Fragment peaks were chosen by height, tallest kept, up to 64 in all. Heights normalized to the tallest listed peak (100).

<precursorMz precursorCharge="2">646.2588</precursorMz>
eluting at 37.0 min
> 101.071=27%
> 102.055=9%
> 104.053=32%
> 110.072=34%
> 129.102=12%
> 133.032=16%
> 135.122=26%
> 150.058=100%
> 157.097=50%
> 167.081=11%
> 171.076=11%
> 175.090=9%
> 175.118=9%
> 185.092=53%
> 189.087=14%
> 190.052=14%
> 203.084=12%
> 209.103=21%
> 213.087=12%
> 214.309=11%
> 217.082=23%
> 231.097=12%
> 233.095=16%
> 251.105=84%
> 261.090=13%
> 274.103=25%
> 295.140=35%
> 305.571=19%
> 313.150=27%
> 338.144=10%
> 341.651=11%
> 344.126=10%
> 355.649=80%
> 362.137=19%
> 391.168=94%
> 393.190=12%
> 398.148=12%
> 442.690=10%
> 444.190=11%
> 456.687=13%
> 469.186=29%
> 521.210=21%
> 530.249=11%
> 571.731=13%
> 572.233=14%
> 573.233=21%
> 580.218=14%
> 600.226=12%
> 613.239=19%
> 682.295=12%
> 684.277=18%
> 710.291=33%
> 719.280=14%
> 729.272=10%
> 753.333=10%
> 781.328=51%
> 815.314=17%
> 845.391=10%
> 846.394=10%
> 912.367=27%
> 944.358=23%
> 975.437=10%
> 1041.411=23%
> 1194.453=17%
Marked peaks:
- 101.07: Imm-Q
- 102.06: Imm-E
- 104.05: Imm-M
- 110.07: Imm-H
- 150.06: y1
- 157.10: a2
- 167.08: b2-H2O
- 175.09: int(AM-CO)
- 185.09: b2
- 203.08: int(AM)
- 209.10: int(HA)
- 213.09: int(ET-H2O)
- 231.10: int(ET)
- 233.10: y2-H2O
- 251.11: y2
- 261.09: int(ME)
- 295.14: b3-H2O
- 313.15: b3
- 338.14: int(EHA)
- 355.65: b6²⁺
- 362.14: y3-H2O
- 391.17: b7²⁺
- 398.15: int(MEH)
- 444.19: b4
- 456.69: b8²⁺
- 469.19: int(MEHA)
- 521.21: b9²⁺
- 571.73: b10²⁺
- 572.23: b10²⁺ 13C
- 573.23: b5
- 682.30: a6
- 710.29: b6
- 719.28: y6
- 753.33: a7
- 781.33: b7
- 912.37: b8
- 1041.41: b9
- 1194.45: y10
Top hit: PSQMEHAMETM
Assignment confidence: 0.99
Alternative assignments: n/a
Modifications: none; Precursor error: -1.0 ppm; Bonds covered: 10 of 10; Protein: Protein S100-A10 (S100a10, P08207); Protein positions: 2-12; Taxon: Mus musculus; Measured neutral mass: 1290.503 Da

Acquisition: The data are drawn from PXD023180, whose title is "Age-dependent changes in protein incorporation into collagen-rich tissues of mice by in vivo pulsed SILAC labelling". Taxon: Mus musculus. Experimental condition: treatment: pulsed SILAC heavy lysine diet. Proteolysis: trypsin. MS/MS fragmentation: HCD.